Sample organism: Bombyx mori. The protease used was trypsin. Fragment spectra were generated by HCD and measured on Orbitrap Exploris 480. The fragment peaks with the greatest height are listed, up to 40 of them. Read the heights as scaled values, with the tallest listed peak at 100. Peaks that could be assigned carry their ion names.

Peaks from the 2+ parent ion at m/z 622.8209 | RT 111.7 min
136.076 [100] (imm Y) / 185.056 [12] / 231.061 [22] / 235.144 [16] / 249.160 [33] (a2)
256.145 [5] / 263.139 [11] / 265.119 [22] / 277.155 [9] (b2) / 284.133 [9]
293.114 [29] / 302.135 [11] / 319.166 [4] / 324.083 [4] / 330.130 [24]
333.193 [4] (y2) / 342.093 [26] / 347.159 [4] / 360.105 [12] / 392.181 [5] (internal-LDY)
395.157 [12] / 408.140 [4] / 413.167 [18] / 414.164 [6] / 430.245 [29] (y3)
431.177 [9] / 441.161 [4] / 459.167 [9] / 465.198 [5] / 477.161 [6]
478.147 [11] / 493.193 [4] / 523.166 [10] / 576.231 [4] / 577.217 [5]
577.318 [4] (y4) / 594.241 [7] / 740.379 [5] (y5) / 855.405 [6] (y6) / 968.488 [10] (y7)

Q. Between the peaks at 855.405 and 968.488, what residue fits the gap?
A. The separation is 113.083, consistent with leucine or isoleucine (L/I) at residue mass 113.084.

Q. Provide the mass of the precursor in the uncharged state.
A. 1243.627 Da, where the mass equals 2 times (m/z − 1.00728).

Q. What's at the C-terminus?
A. That is lysine (K).

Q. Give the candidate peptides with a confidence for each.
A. YLLDYFPWK
Assignment confidence: near certain